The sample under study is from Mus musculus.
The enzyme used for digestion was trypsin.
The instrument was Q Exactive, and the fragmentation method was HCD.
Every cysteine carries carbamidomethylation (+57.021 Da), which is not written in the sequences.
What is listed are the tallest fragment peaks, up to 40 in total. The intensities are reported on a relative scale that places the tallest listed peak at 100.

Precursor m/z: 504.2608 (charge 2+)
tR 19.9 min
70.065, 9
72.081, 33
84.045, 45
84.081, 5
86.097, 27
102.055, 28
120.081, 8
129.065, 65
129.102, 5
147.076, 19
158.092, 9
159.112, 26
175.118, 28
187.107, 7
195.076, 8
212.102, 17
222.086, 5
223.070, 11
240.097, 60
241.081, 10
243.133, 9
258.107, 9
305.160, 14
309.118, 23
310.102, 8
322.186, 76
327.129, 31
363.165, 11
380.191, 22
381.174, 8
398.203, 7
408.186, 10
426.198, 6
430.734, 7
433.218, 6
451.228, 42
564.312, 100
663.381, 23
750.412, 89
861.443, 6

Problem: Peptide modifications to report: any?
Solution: The answer is no.

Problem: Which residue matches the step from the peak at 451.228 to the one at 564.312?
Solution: With a residue mass of 113.084, leucine or isoleucine (L/I) matches the gap of 113.084.

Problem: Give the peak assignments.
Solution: y1 at 175.118; y2 at 322.186; y3 at 451.228; y4 at 564.312; y5 at 663.381; y6 at 750.412; b2 at 258.107; y1-17 at 158.092; y2-17 at 305.160; y3-18 at 433.218; y7-17 at 861.443; y7-18^2+ at 430.734; b2-18 at 240.097; b2-17 at 241.081; b3-18 at 327.129; b4-18 at 426.198; a1 at 102.055; SV-28 internal at 159.112; SV internal at 187.107; LE internal at 243.133; imm. V at 72.081; imm. E-18 at 84.045; imm. L/I at 86.097; imm. F at 120.081

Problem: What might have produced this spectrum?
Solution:
1) EQSVLEFR (0.99)

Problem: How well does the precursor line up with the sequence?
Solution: Theory gives m/z 504.2615; the error is then -1.3 ppm.